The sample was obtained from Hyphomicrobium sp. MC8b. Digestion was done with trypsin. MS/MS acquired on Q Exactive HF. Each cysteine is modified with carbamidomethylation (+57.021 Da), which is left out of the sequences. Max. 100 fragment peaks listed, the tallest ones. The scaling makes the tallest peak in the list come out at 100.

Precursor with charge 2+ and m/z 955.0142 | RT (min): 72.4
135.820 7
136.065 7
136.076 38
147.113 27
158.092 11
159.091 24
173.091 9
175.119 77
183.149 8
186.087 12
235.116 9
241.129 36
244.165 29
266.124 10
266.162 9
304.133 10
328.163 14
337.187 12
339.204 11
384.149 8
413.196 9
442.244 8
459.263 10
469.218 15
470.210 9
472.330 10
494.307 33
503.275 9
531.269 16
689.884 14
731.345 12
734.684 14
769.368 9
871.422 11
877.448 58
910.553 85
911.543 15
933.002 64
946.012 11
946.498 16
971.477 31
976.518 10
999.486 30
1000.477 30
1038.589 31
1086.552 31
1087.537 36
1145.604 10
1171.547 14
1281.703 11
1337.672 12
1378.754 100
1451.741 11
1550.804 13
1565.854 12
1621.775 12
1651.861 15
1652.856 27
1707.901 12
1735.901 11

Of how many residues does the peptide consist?
Number of residues: 16.

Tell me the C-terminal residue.
Arginine, R.

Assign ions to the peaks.
y1+ +R at 175.119 | y4+ +VGQ at 459.263 | y8+ at 910.553 | y9+ +Q at 1038.589 | y11+ +GW at 1281.703 | y12+ +P at 1378.754 | y12++ at 689.884 | y14+ +SW at 1651.861 | b4+ at 531.269 | b7+ +PGW at 871.422 | b8+ +Q at 999.486 | b11+ +PLQ at 1337.672 | y1-NH3+ at 158.092 | y4-NH3+ at 442.244 | b2-NH3+ at 241.129 | b3-NH3+ at 328.163 | a4+ at 503.275 | a8+ at 971.477 | precursor-H2O++ at 946.012 | precursor-NH3++ at 946.498 | int GQ at 186.087 | int QPL at 339.204 | int PGWQ at 469.218 | Imm-W at 159.091 | y14+ isotope at 1652.856

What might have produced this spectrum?
TRSWPGWQPLQLVGQR
Reliability: 99%

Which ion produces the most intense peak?
Assignment for m/z 1378.754: y12+, i.e. the last 12 residues (PGWQPLQLVGQR), charge 1+.

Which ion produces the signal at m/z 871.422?
The signal at m/z 871.422 corresponds to b7+, namely the first 7 residues (TRSWPGW), charge 1+.

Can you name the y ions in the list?
y1, y4, y8, y9, y11, y12 and y14.

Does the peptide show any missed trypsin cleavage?
missed=1; after R2.